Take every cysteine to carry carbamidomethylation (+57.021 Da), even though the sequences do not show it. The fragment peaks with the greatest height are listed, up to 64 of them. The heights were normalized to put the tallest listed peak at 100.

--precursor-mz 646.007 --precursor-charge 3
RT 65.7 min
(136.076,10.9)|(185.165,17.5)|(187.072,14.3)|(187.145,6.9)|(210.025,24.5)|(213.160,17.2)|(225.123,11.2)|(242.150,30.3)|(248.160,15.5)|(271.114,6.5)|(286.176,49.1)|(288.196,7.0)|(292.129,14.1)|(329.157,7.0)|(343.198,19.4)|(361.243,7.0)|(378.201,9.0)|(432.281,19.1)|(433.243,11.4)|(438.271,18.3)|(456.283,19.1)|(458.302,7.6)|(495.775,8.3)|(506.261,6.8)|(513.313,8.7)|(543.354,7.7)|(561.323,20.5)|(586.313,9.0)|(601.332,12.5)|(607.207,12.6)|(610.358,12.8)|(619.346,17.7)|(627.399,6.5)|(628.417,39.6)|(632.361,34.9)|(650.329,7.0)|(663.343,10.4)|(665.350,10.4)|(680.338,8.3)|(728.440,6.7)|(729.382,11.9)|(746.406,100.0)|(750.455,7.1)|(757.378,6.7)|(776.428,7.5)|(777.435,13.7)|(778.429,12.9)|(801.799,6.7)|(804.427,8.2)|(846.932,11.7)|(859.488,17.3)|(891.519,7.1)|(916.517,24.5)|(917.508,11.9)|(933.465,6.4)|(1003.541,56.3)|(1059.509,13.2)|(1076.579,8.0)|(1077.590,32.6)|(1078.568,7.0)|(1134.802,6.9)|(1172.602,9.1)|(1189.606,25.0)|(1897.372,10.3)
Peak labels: 746.406 (y7); 1003.541 (y10); 286.176 (internal AIT); 632.361 (y6); 242.150 (b2); 1189.606 (y12); 916.517 (y9); 561.323 (y5); 343.198 (b3); 456.283 (b4); 432.281 (y4); 438.271 (b4-H2O); 619.346 (b5); 859.488 (y8); 248.160 (y2); 187.072 (internal GE); 292.129 (internal YQ); 1059.509 (b10-H2O); 601.332 (b5-H2O); 225.123 (b2-NH3); 136.076 (Imm-Y); 1172.602 (b11-H2O); 378.201 (internal TLY); 804.427 (b7); 776.428 (a7); 361.243 (y3); 650.329 (y13-H2O^2+); 506.261 (internal QTLY); 933.465 (b8)
Suggested sequence: LQTLYQGESGLNAEAITK
Estimated probability: 99%
Modifications: none; Molecular formula: C84H138N22O30; Share of listed intensity explained: 60%; Protein: Formate dehydrogenase, major subunit (fdnG, A0A916KLL6); Protein's organism: Dehalococcoides mccartyi; Precursor neutral mass: 1934.999 Da

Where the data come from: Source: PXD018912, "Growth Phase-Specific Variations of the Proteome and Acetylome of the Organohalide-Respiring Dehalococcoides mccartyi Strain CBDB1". In terms of species, the sample is from Dehalococcoides mccartyi CBDB1. The study examines how the proteome and the lysine acetylome of the organohalide-respiring bacterium Dehalococcoides mccartyi strain CBDB1 change across growth phases when it grows on 1,2,3-trichlorobenzene. Triplicate cultures were harvested in exponential and stationary phase. A second experiment also covered the inoculum and a control culture without electron acceptor, alongside transcript quantification of reductive dehalogenase genes. Recorded for this sample: strain: CBDB1; material: cells; medium: carbonate-buffered synthetic medium with acetate, hydrogen and 1,2,3-trichlorobenzene. The protease here was trypsin.